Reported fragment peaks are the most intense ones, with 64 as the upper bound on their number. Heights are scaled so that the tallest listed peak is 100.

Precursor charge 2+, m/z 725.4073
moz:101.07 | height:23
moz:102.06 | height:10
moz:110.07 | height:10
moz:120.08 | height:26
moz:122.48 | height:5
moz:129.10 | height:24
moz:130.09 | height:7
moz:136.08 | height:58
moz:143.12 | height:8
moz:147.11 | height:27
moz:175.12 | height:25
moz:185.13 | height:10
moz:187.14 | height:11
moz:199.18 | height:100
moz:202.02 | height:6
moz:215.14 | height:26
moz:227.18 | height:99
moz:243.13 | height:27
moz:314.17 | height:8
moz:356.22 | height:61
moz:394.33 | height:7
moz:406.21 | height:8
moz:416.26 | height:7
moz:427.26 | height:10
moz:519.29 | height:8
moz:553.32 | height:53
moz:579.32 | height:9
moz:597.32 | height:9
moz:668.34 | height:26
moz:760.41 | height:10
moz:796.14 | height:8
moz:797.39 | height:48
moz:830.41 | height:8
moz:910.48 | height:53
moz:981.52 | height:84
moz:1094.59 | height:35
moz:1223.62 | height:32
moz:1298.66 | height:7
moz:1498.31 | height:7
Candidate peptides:
1. LLELALEDHQIR (99%)
Mods: none
Elemental formula: C64H108N18O20
Theoretical neutral mass: 1448.7987 Da
Error: +0.9 ppm
Intensity explained: 75%
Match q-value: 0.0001
Protein's organism: Helicobacter pylori
Neutral mass: 1448.800 Da
Matched peaks:
immonium Q	101.07
immonium E	102.06
immonium H	110.07
y1	175.12
int LA	185.13
a2	199.18
int LE-CO	215.14
b2	227.18
int LE	243.13
int ELA	314.17
b3	356.22
y3	416.26
int LELA	427.26
y4	553.32
y5	668.34
y6	797.39
y7	910.48
y8	981.52
y9	1094.59
y10	1223.62

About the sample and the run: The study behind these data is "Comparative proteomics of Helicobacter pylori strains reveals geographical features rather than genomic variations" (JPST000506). Sample details: organism: Helicobacter pylori. The sample was digested using trypsin.